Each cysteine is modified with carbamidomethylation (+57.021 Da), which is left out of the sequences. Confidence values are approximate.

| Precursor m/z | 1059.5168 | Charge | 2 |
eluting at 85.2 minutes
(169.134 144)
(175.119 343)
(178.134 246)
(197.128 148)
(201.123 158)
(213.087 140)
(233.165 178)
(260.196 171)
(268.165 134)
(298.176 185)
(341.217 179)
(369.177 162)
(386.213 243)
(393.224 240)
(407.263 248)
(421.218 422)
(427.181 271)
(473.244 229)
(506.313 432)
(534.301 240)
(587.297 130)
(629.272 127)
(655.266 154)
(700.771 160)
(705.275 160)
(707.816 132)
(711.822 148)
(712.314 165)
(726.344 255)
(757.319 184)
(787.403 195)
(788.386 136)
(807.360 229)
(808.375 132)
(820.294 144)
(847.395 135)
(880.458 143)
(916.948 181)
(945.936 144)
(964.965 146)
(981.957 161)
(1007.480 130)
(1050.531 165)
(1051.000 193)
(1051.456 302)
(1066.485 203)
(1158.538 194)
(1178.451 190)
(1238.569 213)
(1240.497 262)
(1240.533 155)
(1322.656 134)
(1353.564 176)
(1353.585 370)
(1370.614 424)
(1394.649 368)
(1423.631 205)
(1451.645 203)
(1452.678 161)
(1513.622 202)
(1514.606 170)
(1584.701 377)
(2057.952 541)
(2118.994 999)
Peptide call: IPSVHPDVDYDDCVVFLK
Confidence: 90%
Matched intensity: 27% | Bonds covered: 8 of 17 | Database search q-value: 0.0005 | Protein: N-acyl-aliphatic-L-amino acid amidohydrolase (g.42648, A0A1B6FCZ8) | Residues: 23-40 | Observed mass: 2117.019 Da
Identified fragments: 260.196: y2, 407.263: y3, 880.458: y7, 1158.538: y9, 1584.701: y13, 298.176: b3, 534.301: b5, 1238.569: b11, 1353.585: b12, 1513.622: b13, 757.319: b13++, 945.936: y16-NH3++, 847.395: b15-H2O++, 1051.000: parent-NH3++, 421.218: int(PSVH), 427.181: int(PDVD), 705.275: int(PDVDYD)

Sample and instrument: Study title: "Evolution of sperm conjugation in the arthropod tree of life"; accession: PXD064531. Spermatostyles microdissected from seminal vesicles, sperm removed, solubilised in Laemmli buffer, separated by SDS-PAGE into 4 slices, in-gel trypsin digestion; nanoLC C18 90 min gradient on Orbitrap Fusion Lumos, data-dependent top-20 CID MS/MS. Sample details: organism: Cuerna striata; material: spermatostyles (pooled from several males); extract: SDS-PAGE gel slice, in-gel tryptic digest; fraction: gel slice 3. The proteins were cleaved with trypsin. Instrument of acquisition: Orbitrap Fusion Lumos.